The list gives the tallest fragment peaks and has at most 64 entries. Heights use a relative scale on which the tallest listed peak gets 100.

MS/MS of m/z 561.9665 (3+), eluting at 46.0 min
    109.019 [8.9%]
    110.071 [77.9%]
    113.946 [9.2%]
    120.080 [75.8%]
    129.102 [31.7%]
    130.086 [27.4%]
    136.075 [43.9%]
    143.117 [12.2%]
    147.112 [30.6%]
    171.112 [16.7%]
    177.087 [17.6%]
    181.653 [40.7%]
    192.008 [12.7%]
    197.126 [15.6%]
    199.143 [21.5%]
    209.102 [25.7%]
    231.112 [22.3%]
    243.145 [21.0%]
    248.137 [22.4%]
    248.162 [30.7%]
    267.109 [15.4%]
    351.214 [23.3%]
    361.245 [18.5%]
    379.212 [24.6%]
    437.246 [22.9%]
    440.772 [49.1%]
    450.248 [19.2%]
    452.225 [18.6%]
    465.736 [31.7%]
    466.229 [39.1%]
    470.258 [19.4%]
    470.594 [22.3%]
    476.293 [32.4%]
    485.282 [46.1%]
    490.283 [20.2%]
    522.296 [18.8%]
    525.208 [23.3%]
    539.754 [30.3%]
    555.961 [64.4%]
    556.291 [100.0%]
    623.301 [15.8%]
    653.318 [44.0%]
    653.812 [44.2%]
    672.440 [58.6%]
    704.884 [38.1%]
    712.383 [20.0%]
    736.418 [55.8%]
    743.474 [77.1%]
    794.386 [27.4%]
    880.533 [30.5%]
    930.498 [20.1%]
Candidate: QFHEVIGHFVEITK (prob. 0.99)
Modifications: none; Calculated monoisotopic mass: 1682.8780 Da; Precursor mass error: -0.2 ppm; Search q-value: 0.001
Peak assignments:
147.112: y1
248.162: y2
361.245: y3
490.283: y4
736.418: y6
437.246: y7++
930.498: y8
522.296: y9++
704.884: y12++
470.258: y12+++
129.102: y1-H2O
130.086: y1-NH3
525.208: b4-NH3
623.301: b5-H2O
794.386: b7-NH3
465.736: b8-H2O++
466.229: b8-NH3++
539.754: b9-NH3++
653.318: b11-H2O++
653.812: b11-NH3++
248.137: a2
555.961: precursor-H2O+++
556.291: precursor-NH3+++
143.117: int. IG-CO
171.112: int. IG
267.109: int. HE
110.071: H immonium
120.080: F immonium
470.594: y12+++ M+1

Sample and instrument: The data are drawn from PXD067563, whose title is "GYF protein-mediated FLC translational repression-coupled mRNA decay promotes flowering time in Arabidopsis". Sample species: Arabidopsis thaliana. The proteins underwent trypsin digestion. Instrument: Orbitrap Eclipse; fragmentation: HCD.